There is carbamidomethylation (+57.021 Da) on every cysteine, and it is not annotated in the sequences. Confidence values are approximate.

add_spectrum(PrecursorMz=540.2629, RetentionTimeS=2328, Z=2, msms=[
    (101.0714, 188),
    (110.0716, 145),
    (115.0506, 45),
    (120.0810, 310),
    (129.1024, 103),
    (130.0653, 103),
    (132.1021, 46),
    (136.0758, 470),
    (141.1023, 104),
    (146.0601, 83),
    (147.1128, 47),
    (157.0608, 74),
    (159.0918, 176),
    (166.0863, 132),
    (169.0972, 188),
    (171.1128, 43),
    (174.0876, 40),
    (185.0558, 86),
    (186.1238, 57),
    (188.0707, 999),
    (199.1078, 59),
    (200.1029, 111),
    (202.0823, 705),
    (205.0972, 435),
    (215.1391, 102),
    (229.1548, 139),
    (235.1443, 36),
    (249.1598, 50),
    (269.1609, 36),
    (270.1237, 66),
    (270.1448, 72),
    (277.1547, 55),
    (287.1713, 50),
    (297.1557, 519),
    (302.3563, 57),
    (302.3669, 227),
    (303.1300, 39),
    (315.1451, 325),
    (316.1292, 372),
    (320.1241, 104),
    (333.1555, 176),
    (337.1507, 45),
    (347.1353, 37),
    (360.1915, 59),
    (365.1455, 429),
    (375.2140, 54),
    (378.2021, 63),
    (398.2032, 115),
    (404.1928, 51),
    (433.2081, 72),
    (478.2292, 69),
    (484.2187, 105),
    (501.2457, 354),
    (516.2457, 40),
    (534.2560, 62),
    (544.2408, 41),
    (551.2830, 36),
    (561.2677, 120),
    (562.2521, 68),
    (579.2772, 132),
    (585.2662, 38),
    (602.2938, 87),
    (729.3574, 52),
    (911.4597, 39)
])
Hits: {"SNYLTPAQW": "confident"}
Modifications: none | Monoisotopic mass: 1078.5084 Da | Mass error: +2.7 ppm | Intensity explained: 66% | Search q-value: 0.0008 | Observed mass: 1078.511 Da | Cleavage: one end was not made by the enzyme
Identified fragments:
101.0714: Q immonium
136.0758: Y immonium
141.1023: internal PA-CO
159.0918: W immonium
169.0972: internal PA
171.1128: internal TP-CO
174.0876: a2
185.0558: b2-NH3
199.1078: internal TP
200.1029: internal AQ
202.0823: b2
205.0972: y1
215.1391: internal LT
249.1598: internal YL-CO
270.1448: internal TPA
277.1547: internal YL
297.1557: internal PAQ
315.1451: y2-H2O
316.1292: y2-NH3
333.1555: y2
337.1507: a3
347.1353: b3-H2O
360.1915: internal YLT-H2O
365.1455: b3
378.2021: internal YLT
398.2032: internal TPAQ
404.1928: y3
478.2292: b4
484.2187: y4-NH3
501.2457: y4
551.2830: a5
561.2677: b5-H2O
562.2521: b5-NH3
579.2772: b5
585.2662: y5-NH3
602.2938: y5
729.3574: b7-H2O

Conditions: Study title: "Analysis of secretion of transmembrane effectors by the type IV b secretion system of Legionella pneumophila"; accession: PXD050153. Organism: Legionella pneumophila. Enzyme: trypsin. Fragmentation: HCD; instrument: Q Exactive.